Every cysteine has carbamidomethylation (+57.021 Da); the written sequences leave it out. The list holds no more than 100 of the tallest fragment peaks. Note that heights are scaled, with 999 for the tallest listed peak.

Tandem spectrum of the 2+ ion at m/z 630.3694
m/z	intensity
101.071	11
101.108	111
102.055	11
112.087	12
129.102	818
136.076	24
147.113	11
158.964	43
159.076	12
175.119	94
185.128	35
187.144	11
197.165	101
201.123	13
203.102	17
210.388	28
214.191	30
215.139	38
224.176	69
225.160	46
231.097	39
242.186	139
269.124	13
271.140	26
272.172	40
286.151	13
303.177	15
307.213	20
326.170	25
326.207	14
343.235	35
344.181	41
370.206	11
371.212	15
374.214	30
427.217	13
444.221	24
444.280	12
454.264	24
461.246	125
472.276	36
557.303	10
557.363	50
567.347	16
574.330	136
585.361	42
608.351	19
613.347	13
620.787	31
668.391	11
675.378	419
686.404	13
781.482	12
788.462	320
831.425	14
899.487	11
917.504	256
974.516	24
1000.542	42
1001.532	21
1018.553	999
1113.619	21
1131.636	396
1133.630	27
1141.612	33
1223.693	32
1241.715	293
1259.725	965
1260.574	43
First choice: KLTELTLSAQR (0.99)
Mods: none
Chemical formula: C54H98N16O18
Calculated mass: 1258.7245 Da
Mass error: -0.2 ppm
Intensity explained: 73%
Bonds covered: 10 of 10
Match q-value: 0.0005
From protein: Phasin family protein (NCAV_1536, A0A2K5ASU2)
Position in protein: 50-60
Organism: Candidatus Nitrosocaldus
Observed mass: 1258.724 Da
Matched peaks: Q immonium 101.071, a1 101.108, E immonium 102.055, R-17 immonium 112.087, internal-SA 159.076, y1 175.119, internal-LT-28 187.144, internal-LS 201.123, internal-TE-28 203.102, a2 214.191, internal-LT 215.139, b2-18 224.176, b2-17 225.160, internal-TE 231.097, b2 242.186, y2-17 286.151, y2 303.177, internal-LTE-18 326.170, b3-17 326.207, b3 343.235, internal-LTE 344.181, y3 374.214, y4-17 444.221, a4 444.280, b4-18 454.264, y4 461.246, b4 472.276, y5-17 557.303, a5 557.363, b5-18 567.347, y5 574.330, b5 585.361, b6-18 668.391, y6 675.378, b6 686.404, b7-18 781.482, y7 788.462, y8-18 899.487, y8 917.504, y9-18 1000.542, y9-17 1001.532, y9 1018.553, y10-18 1113.619, y10 1131.636, parent 1259.725

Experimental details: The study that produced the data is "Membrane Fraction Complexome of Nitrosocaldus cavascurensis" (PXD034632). Species of origin: Candidatus Nitrosocaldus cavascurensis. Digest: trypsin. The mass spectrometer was Q Exactive HF. Multiply charged fragments may be listed at their singly charged m/z, since the data were charge-deconvoluted.